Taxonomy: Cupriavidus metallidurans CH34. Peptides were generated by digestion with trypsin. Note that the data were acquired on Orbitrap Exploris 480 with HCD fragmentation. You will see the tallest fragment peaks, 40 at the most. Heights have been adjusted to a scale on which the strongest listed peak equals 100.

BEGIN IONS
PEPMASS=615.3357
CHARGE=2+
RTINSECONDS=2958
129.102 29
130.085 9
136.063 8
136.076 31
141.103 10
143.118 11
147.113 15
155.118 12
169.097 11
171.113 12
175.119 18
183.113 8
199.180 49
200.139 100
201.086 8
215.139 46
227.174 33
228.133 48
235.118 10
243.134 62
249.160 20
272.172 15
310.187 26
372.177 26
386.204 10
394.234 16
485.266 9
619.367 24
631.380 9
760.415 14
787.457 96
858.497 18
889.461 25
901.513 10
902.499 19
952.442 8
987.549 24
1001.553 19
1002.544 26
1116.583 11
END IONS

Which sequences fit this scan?
IEEAPAPHIPR (very high)

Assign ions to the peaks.
141.103 (int(AP-CO)) | 169.097 (int(AP)) | 175.119 (y1) | 201.086 (int(EA)) | 215.139 (a2) | 235.118 (int(PH)) | 243.134 (b2) | 272.172 (y2) | 310.187 (y5++) | 372.177 (b3) | 394.234 (y7++) | 485.266 (y9-H2O++) | 619.367 (y5) | 787.457 (y7) | 858.497 (y8) | 1116.583 (y10)

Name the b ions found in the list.
b2 and b3.